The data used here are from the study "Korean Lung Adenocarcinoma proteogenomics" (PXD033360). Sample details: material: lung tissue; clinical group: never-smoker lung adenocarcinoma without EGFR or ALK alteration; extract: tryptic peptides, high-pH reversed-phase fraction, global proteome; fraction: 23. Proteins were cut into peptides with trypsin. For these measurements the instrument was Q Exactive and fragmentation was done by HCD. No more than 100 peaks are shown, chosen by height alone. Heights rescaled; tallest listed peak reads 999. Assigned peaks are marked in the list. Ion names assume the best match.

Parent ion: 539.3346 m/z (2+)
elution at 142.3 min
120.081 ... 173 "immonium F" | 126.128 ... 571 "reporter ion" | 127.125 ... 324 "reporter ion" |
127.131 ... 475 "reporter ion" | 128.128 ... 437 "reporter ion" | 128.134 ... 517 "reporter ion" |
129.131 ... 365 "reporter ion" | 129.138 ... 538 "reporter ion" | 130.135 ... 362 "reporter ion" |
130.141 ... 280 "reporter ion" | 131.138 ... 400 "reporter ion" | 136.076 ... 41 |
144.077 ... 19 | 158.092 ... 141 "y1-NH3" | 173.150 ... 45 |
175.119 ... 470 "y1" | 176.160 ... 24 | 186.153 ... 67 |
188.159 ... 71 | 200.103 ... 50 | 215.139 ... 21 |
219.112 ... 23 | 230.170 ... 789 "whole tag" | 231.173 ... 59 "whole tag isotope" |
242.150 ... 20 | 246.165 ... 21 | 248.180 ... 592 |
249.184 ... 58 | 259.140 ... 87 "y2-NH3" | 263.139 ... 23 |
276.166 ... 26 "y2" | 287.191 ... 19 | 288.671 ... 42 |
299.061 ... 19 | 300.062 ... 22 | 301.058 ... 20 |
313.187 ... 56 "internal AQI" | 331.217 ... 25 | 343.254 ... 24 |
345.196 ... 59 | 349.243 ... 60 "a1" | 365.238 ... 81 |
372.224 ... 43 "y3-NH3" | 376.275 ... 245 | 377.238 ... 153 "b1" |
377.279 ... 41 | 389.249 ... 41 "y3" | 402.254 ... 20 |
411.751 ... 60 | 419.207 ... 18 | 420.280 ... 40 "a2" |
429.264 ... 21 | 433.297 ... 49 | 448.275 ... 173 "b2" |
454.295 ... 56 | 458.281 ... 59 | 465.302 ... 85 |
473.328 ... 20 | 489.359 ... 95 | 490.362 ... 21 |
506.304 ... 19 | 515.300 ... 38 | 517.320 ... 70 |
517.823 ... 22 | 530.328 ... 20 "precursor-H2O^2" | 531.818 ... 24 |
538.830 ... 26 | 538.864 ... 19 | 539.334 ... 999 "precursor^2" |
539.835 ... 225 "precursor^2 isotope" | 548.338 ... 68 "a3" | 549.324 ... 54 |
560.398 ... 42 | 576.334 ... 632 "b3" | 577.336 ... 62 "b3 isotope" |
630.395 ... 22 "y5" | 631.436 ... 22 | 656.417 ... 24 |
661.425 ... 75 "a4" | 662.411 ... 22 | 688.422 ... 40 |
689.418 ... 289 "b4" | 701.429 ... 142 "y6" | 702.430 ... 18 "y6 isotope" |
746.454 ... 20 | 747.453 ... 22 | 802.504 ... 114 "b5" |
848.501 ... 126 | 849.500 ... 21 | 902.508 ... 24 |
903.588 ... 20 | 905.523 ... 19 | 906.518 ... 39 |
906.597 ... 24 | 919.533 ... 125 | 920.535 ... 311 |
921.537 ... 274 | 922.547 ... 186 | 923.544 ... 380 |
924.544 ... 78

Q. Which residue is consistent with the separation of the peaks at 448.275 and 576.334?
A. The spacing of 128.059 matches glutamine (Q), whose residue mass is 128.059.

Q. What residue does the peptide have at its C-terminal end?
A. Arginine, symbol R.

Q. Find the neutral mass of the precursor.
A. Take the m/z, subtract 1.00728, multiply what remains by 2, and you get 1076.655 Da.

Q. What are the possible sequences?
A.
#1 [+229.1629]-FAQILTR	99%

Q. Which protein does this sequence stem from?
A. von Willebrand factor A domain-containing protein 8 (VWA8, A3KMH1), residues 1844 to 1850.

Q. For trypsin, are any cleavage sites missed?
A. No missed sites.